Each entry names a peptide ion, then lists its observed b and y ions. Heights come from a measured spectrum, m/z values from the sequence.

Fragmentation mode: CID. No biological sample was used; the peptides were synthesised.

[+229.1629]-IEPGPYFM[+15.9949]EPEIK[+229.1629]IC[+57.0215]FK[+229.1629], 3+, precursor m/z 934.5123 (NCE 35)
343.25   83 (b1+)
472.30   500 (b2+)
633.90   250 (y6++)
683.37   166 (y3+)
746.95   999 (y8++)
796.46   166 (y4+)
884.99   83 (y10++)
1060.08   83 (b14++)
1088.58   83 (y13++)
1153.72   83 (y5+)
1165.62   999 (y15++)
1230.14   166 (y16++)
1309.63   166 (b9+)
1492.90   166 (y8+)

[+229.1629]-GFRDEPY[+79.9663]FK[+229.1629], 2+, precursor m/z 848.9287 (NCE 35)
376.28   100 (y1+)
434.26   20 (b2+)
523.34   50 (y2+)
590.36   100 (b3+)
632.30   10 (y7++)
661.29   10 (b8++)
705.39   999 (b4+)
766.37   30 (y3+)
834.43   390 (b5+)
863.43   659 (y4+)
992.47   40 (y5+)
1107.50   90 (y6+)
1174.51   20 (b7+)
1321.58   50 (b8+)

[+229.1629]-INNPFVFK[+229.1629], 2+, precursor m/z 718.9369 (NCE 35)
343.25   200 (b1+)
376.28   300 (y1+)
457.30   220 (b2+)
490.79   10 (y6++)
523.34   519 (y2+)
571.34   589 (b3+)
622.41   230 (y3+)
668.39   110 (b4+)
769.48   90 (y4+)
815.46   230 (b5+)
866.53   999 (y5+)
914.53   440 (b6+)
980.58   200 (y6+)
1061.60   210 (b7+)
1094.62   559 (y7+)